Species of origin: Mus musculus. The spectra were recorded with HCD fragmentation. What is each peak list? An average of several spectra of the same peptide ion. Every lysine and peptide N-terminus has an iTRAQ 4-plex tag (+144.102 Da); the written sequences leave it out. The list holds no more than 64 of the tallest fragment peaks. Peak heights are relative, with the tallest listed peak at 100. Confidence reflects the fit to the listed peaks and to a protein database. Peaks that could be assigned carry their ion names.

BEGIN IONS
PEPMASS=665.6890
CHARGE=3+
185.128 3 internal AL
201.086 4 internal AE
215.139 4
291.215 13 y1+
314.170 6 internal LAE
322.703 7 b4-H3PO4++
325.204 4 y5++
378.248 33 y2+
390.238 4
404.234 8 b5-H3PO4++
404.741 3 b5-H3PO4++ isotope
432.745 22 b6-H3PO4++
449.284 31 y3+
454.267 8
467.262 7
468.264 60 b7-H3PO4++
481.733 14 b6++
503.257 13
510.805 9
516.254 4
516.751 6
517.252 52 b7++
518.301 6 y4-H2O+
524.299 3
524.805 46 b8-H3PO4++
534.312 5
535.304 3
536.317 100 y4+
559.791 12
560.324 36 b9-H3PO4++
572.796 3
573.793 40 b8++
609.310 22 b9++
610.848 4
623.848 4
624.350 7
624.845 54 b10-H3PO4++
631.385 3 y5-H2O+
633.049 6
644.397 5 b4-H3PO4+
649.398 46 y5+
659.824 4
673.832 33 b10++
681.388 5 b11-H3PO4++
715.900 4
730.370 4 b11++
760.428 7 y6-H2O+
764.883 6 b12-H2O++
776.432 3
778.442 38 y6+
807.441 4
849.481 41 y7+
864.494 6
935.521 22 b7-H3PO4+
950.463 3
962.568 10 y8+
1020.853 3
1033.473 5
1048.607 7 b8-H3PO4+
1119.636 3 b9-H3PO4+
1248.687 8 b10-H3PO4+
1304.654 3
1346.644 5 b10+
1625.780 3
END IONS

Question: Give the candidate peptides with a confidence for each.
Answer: KTGS(ph)YGALAEISASK
Certainty: 0.90
Other candidates: KT(ph)GSYGALAEISASK, probability 0.10
The peaks do not settle the modification site.

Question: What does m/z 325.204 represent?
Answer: For m/z 325.204, the assignment is y5++: the last 5 residues (ISASK), charge 2+.

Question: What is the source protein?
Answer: Protein phosphatase 1 regulatory subunit 12A (Ppp1r12a, Q9DBR7), residues 442 to 456.

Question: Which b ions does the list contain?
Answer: b6, b7, b8, b9, b10 and b11.